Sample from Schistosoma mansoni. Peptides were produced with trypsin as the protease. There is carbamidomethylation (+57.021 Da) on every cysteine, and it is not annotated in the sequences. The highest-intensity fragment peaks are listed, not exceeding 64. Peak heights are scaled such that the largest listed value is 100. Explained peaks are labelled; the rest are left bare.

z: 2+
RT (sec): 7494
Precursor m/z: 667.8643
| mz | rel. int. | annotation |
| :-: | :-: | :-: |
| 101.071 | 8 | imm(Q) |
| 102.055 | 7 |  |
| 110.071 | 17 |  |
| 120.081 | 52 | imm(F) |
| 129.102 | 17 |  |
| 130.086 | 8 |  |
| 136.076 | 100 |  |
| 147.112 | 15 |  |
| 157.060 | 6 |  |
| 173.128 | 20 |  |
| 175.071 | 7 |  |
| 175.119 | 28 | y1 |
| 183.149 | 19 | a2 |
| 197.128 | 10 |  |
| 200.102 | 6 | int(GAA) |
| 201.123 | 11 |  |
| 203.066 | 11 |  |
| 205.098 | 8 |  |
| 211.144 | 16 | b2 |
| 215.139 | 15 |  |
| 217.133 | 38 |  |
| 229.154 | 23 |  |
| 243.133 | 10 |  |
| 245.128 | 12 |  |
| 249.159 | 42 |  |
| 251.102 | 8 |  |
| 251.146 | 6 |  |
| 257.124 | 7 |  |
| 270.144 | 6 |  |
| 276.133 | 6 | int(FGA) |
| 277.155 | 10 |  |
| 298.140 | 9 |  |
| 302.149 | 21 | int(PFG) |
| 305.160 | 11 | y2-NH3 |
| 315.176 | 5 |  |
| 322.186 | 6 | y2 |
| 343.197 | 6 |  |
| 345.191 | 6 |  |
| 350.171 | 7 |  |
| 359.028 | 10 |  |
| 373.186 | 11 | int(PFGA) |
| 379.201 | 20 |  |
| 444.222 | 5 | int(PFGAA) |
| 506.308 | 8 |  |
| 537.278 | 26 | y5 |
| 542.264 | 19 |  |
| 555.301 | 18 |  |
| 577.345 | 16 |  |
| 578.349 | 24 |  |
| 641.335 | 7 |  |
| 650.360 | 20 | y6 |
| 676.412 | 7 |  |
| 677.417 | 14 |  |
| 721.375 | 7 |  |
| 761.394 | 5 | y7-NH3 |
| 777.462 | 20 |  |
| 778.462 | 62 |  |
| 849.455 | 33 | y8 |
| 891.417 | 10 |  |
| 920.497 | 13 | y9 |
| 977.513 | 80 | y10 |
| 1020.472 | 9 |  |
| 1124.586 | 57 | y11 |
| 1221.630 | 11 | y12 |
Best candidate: LPFGAAQIGSAFR (99%)
PTMs: none
Chemical formula: C62H95N17O16
Precursor error: -0.2 ppm
Explained intensity: 38%
Bond coverage: 9 of 12
Order taken from the database: A6-Q7, G9-A11